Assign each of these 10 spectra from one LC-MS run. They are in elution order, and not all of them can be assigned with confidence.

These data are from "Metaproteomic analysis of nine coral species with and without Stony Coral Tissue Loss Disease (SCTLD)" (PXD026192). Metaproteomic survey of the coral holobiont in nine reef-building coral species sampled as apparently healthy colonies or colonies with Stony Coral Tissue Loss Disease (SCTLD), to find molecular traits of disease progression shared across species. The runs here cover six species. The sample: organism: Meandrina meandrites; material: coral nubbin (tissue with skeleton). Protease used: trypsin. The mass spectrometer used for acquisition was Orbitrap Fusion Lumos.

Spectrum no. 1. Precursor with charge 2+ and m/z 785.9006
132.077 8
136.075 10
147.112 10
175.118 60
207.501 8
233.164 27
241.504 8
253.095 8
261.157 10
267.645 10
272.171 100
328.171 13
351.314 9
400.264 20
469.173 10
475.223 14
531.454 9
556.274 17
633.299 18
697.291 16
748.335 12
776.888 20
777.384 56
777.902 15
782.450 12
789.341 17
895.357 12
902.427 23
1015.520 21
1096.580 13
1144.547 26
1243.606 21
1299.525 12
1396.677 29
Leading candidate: NGRVEIIANEQGN[Deamidated]R - 98%
Formula: C63H107N23O24
Matched intensity: 51%
Assignments:
y1: 175.118
b3: 328.171
y4: 475.223
b5: 556.274
parent-18^2: 776.888
parent-17^2: 777.384
b7: 782.450
y7: 789.341
y8: 902.427
y9: 1015.520
b10: 1096.580
y10: 1144.547
y11: 1243.606
b13: 1396.677

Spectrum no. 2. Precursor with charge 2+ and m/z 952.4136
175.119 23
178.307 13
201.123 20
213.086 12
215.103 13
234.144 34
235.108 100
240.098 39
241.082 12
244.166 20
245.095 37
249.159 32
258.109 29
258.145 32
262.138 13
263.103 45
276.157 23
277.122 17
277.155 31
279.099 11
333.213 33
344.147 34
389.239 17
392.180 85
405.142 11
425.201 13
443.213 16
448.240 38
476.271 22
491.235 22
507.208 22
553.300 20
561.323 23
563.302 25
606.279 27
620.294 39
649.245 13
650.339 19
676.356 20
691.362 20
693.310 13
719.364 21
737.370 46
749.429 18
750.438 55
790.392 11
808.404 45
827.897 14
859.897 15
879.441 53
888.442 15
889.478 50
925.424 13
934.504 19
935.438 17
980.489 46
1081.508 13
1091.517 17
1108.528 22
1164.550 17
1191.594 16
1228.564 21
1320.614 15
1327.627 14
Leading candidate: DFEQEM[Oxidation]QTAASSSSLEK - 99%
Formula: C77H122N20O34S
Matched intensity: 35%
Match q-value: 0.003
Assignments:
a2: 235.108
b2-18: 245.095
y2-18: 258.145
b2: 263.103
y2: 276.157
y3: 389.239
int. QEM[Oxidation]: 405.142
y4: 476.271
y5: 563.302
b5: 649.245
y6: 650.339
y7-18: 719.364
y7: 737.370
y8-18: 790.392
y8: 808.404
y9: 879.441
y10: 980.489
y11-17: 1091.517

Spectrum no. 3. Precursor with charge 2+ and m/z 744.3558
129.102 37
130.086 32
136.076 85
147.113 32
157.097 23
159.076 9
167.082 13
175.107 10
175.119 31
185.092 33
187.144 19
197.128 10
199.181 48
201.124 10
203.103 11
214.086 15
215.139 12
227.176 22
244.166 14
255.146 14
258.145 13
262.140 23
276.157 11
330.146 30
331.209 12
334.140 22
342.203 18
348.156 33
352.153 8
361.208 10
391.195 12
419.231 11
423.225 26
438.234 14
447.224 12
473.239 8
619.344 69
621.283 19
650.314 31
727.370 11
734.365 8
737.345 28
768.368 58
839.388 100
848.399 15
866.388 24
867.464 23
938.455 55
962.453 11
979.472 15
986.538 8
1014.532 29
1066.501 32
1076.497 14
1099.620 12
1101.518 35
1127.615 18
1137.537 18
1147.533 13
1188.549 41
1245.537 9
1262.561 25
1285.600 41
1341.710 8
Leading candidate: none found

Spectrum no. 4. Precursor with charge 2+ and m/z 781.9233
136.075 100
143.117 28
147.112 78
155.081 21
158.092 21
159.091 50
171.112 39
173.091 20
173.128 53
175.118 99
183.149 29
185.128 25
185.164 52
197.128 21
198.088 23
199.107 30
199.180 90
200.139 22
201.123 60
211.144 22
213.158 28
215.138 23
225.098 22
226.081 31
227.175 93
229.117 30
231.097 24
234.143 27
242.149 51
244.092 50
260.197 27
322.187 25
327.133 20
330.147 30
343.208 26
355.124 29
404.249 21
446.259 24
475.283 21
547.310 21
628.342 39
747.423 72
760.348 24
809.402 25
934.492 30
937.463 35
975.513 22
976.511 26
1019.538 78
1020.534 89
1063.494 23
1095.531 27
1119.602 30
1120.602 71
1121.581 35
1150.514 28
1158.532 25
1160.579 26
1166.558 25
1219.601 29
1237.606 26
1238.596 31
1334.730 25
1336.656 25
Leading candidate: LIVAAGTGEFEAGISK - 99%
Formula: C70H115N17O23
Matched intensity: 23%
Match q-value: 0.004
Assignments:
y1: 147.112
a2: 199.180
b2: 227.175
y2: 234.143
int. VAA: 242.149
y4: 404.249
y5: 475.283
y9: 937.463
y11: 1095.531
y12: 1166.558
y13-18: 1219.601
y13: 1237.606
y14: 1336.656

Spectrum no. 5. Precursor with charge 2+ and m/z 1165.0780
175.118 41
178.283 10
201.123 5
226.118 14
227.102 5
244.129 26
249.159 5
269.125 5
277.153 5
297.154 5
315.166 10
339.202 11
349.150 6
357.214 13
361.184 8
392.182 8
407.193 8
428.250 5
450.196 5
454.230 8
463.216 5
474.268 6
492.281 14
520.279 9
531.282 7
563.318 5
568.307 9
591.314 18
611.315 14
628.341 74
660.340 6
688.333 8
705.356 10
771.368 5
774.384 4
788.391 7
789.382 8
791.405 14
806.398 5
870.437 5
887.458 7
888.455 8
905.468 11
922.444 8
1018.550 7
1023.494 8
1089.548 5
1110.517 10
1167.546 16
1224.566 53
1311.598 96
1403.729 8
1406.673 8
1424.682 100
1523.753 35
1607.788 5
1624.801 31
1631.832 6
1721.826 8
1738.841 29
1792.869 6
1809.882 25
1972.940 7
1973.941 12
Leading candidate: KDLYANTVLSGGSTMYPGIADR - 90%
Formula: C101H161N27O34S
Matched intensity: 91%
Assignments:
y1: 175.118
int. TV: 201.123
b2-18: 226.118
b2-17: 227.102
b2: 244.129
int. LY-28: 249.159
int. LY: 277.153
int. NTV-18: 297.154
int. NTV: 315.166
b3-18: 339.202
int. YAN: 349.150
b3: 357.214
y3: 361.184
int. DLY: 392.182
int. NTVL: 428.250
int. YANT: 450.196
int. PGIAD: 454.230
int. DLYA: 463.216
y4: 474.268
a4: 492.281
b4: 520.279
a5: 563.318
b5: 591.314
y6-17: 611.315
y6: 628.341
b6-17: 688.333
b6: 705.356
y7-17: 774.384
b7-18: 788.391
b7-17: 789.382
y7: 791.405
b7: 806.398
b8-18: 887.458
b8-17: 888.455
b8: 905.468
y8: 922.444
b9: 1018.550
y9: 1023.494
y10: 1110.517
y11: 1167.546
y12: 1224.566
y13: 1311.598
y14-18: 1406.673
y14: 1424.682
y15: 1523.753
y16: 1624.801
y17-17: 1721.826
y17: 1738.841
y18: 1809.882
y19: 1972.940
y19+i: 1973.941

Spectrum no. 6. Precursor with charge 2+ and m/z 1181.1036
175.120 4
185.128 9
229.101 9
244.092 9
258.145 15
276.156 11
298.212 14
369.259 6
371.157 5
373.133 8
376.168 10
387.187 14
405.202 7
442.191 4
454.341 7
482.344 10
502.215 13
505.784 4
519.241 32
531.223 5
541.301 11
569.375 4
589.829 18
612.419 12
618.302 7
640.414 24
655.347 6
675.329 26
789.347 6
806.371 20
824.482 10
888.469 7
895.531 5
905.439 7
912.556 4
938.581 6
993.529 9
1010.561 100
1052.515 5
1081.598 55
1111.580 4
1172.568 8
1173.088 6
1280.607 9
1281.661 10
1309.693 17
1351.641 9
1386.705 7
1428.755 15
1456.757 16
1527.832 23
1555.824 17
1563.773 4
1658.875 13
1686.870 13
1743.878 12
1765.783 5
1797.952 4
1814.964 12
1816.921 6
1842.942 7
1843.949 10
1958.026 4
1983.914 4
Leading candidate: no peptide assigned

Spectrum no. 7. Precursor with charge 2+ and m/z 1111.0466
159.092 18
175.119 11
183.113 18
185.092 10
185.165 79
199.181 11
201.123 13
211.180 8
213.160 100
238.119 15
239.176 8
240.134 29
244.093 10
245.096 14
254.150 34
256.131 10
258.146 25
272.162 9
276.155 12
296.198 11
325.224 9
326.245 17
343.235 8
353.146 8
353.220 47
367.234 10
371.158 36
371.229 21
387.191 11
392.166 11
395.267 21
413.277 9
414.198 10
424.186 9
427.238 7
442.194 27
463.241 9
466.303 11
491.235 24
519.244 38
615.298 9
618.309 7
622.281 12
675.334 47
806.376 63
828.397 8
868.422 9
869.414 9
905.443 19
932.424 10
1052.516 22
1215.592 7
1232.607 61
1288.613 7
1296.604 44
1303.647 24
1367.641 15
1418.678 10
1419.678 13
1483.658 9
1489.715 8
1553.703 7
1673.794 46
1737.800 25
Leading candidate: unknown

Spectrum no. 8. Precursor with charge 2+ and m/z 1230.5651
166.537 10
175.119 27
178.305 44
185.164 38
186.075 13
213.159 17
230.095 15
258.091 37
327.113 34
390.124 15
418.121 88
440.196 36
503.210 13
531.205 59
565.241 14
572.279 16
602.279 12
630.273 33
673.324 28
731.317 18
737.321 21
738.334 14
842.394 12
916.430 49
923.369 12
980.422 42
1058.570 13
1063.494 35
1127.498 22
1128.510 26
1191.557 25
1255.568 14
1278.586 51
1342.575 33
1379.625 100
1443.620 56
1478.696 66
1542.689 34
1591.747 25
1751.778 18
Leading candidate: LVSSPC[Carbamidomethyl]C[Carbamidomethyl]IVTSQFGWTANM[Oxidation]ER at M+1 - 99%
Formula: C104H163N29O34S3
Matched intensity: 74%
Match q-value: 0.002
Assignments:
y1: 175.119
a2: 185.164
b2: 213.159
int. PC[Carbamidomethyl]C[Carbamidomethyl]: 418.121
int. PC[Carbamidomethyl]C[Carbamidomethyl]I: 531.205
y4: 565.241
y5-64: 572.279
int. PC[Carbamidomethyl]C[Carbamidomethyl]IV: 630.273
y6-64: 673.324
int. PC[Carbamidomethyl]C[Carbamidomethyl]IVT: 731.317
y6: 737.321
y8-64: 916.430
y8: 980.422
y9-64: 1063.494
y9: 1127.498
y9+i: 1128.510
y10-64: 1191.557
y10: 1255.568
y11-64: 1278.586
y11: 1342.575
y12-64: 1379.625
y12: 1443.620
y13-64: 1478.696
y13: 1542.689

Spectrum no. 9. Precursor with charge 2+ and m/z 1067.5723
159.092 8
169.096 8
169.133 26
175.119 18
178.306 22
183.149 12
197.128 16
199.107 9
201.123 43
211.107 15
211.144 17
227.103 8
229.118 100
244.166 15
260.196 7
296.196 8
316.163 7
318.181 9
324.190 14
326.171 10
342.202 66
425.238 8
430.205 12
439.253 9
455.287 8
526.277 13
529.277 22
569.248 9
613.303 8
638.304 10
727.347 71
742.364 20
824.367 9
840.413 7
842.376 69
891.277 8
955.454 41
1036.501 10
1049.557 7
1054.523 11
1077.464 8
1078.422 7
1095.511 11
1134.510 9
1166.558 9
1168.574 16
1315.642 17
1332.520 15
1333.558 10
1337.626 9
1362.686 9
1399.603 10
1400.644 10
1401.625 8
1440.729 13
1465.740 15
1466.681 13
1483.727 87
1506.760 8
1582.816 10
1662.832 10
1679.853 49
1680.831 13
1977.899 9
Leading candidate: EVILPVPAFNVIN[Deamidated]GGSHAGNK - 99%
Formula: C96H152N26O29
Matched intensity: 73%
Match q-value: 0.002
Assignments:
int. PA: 169.096
int. PV-28: 169.133
int. LP-28: 183.149
int. PV: 197.128
a2: 201.123
b2-18: 211.107
int. LP: 211.144
b2: 229.118
int. PAF: 316.163
y3: 318.181
b3-18: 324.190
b3: 342.202
int. PAFN: 430.205
b4: 455.287
y5: 526.277
int. PAFNV: 529.277
y6: 613.303
y8: 727.347
y15^2: 742.364
y9-18: 824.367
y17^2: 840.413
y9: 842.376
y10: 955.454
y11-18: 1036.501
y11: 1054.523
y12: 1168.574
y13: 1315.642
y15-18: 1465.740
y15-17: 1466.681
y15: 1483.727
y16: 1582.816
y17-17: 1662.832
y17: 1679.853

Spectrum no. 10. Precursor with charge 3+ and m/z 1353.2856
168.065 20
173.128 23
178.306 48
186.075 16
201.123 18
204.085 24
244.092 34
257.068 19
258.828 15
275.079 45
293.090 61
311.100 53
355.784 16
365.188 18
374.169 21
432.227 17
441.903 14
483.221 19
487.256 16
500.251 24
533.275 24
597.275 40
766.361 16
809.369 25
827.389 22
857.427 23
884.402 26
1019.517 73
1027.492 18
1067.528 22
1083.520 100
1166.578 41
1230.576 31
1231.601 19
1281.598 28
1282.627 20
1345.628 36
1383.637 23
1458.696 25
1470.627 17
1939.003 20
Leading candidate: SLGQNPTEAELQDMINEVDADGNGTIDFPEFLTMM[Oxidation]AK - 80%; SLGQNPTEAELQDMINEVDADGNGTIDFPEFLTM[Oxidation]MAK - 10%
The site of the modification is ambiguous.
Assignments (top candidate):
a2: 173.128
b2: 201.123
int. ADG: 244.092
y3: 365.188
int. FPE: 374.169
y4-64: 432.227
b5-17: 483.221
int. PEFL: 487.256
b5: 500.251
y5-64: 533.275
y5: 597.275
b8-18: 809.369
b8: 827.389
y7: 857.427
y9-64: 1019.517
y9: 1083.520
y10: 1230.576
y11: 1345.628
b13: 1383.637
y12: 1458.696